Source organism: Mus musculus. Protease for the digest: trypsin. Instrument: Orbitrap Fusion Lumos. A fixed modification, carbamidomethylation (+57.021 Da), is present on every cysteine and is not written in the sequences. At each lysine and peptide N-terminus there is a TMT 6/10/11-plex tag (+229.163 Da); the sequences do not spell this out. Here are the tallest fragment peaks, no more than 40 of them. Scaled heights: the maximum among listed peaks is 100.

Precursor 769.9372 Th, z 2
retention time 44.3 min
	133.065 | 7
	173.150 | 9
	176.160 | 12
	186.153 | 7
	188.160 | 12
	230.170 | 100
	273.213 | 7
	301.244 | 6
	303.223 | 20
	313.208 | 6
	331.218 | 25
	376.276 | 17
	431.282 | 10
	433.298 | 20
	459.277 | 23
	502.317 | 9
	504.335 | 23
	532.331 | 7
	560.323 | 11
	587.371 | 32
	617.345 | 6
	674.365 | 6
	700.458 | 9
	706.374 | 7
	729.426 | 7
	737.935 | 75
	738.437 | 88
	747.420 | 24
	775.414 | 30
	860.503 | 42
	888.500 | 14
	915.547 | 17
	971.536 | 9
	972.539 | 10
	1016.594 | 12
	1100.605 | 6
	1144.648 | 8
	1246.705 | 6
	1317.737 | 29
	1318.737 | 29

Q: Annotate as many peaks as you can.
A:
376.276: y1
433.298: y2
504.335: y3
331.218: b1
459.277: b2
560.323: b3
617.345: b4
674.365: b5
775.414: b6
888.500: b7
587.371: y4-CH4SO
700.458: y5-CH4SO
747.420: y5-NH3
915.547: y8-CH4SO
1016.594: y9-CH4SO
1144.648: y10-CH4SO
971.536: b8-CH4SO
303.223: a1
431.282: a2
532.331: a3
860.503: a7
737.935: p-CH4SO++
230.170: tag ion
738.437: p-CH4SO++ iso1
972.539: b8-CH4SO iso1

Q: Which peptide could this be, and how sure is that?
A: TQTGGTIM[Oxidation]AGK (prob. 99%)